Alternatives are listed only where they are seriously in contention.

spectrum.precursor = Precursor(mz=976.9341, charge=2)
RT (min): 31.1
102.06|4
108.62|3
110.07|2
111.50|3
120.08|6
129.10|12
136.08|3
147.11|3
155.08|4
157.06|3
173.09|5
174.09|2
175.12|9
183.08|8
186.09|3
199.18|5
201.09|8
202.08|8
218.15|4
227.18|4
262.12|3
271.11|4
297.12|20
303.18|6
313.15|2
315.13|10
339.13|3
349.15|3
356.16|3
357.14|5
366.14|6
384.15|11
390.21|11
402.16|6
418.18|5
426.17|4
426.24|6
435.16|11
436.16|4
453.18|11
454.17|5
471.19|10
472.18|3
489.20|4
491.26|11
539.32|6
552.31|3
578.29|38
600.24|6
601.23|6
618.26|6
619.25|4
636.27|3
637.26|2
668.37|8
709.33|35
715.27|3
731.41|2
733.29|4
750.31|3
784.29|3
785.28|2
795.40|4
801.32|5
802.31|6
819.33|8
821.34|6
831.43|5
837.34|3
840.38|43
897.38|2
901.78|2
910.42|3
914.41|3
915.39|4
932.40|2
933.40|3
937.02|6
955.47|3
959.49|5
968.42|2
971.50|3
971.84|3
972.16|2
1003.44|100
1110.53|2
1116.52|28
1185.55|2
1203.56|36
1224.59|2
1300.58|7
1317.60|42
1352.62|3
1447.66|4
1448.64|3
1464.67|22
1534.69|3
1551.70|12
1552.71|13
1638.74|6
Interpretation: EANSSFNSIYMMSTSGAR
Estimated confidence: 99%
Mods: none
Chemical formula: C80H125N23O30S2
Calculated mass: 1951.8404 Da
Mass error: +6.8 ppm
Intensity explained: 70%
Taxon: Nitratidesulfovibrio vulgaris
Observed mass: 1951.854 Da
Residues whose order the peaks leave open: E1-A2, G16-A17
Fragment annotation:
m/z 175.12: y1
m/z 303.18: y3
m/z 390.21: y4
m/z 491.26: y5
m/z 578.29: y6
m/z 709.33: y7
m/z 840.38: y8
m/z 1003.44: y9
m/z 1116.52: y10
m/z 1203.56: y11
m/z 1317.60: y12
m/z 1464.67: y13
m/z 1551.70: y14
m/z 1638.74: y15
m/z 201.09: b2
m/z 315.13: b3
m/z 402.16: b4
m/z 489.20: b5
m/z 636.27: b6
m/z 750.31: b7
m/z 837.34: b8
m/z 1185.55: y11-H2O
m/z 1300.58: y12-NH3
m/z 183.08: b2-H2O
m/z 297.12: b3-H2O
m/z 384.15: b4-H2O
m/z 471.19: b5-H2O
m/z 618.26: b6-H2O
m/z 733.29: b7-NH3
m/z 819.33: b8-H2O
m/z 933.40: b9-NH3
m/z 102.06: a1
m/z 173.09: a2
m/z 968.42: parent-NH3(2+)
m/z 174.09: int NS-CO
m/z 186.09: int AN
m/z 202.08: int NS
m/z 262.12: int FN
m/z 349.15: int SFN
m/z 120.08: imm. F
m/z 136.08: imm. Y
m/z 1552.71: y14 isotope

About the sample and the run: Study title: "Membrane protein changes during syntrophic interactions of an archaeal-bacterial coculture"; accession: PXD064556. Organisms in this study: Nitratidesulfovibrio vulgaris str. Hildenborough and Methanococcus maripaludis S2. Proteolytic enzyme: trypsin. Fragmentation was carried out by HCD, with Orbitrap Exploris 480 as the instrument.